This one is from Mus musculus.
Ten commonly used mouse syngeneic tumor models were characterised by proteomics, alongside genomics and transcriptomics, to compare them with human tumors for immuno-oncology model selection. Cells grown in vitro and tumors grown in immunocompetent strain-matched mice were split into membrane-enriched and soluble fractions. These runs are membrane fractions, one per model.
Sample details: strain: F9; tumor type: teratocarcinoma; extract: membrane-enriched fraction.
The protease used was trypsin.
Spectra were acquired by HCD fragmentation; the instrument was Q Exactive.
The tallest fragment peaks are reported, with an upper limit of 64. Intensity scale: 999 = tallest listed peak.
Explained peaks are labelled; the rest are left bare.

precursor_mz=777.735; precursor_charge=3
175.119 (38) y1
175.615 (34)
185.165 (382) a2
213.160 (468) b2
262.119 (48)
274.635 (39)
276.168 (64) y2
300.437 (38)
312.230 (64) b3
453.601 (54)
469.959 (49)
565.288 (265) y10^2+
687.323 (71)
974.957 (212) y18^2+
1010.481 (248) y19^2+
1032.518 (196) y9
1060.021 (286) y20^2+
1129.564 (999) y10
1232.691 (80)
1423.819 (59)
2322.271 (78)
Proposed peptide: VLVATC[Carbamidomethyl]TSANGKPPSAVSWETR (0.90)
Modifications: carbamidomethylation on C6; Chemical formula: C100H163N29O33S; Calculated monoisotopic mass: 2330.1689 Da; Backbone bonds with an ion: 7 of 21; Protein: Nectin-1 (Nectin1, Q9JKF6); Organism: Mus musculus; Observed mass: 2330.183 Da; Residues whose order the peaks leave open: V1-L2, T5-K12, P14-E20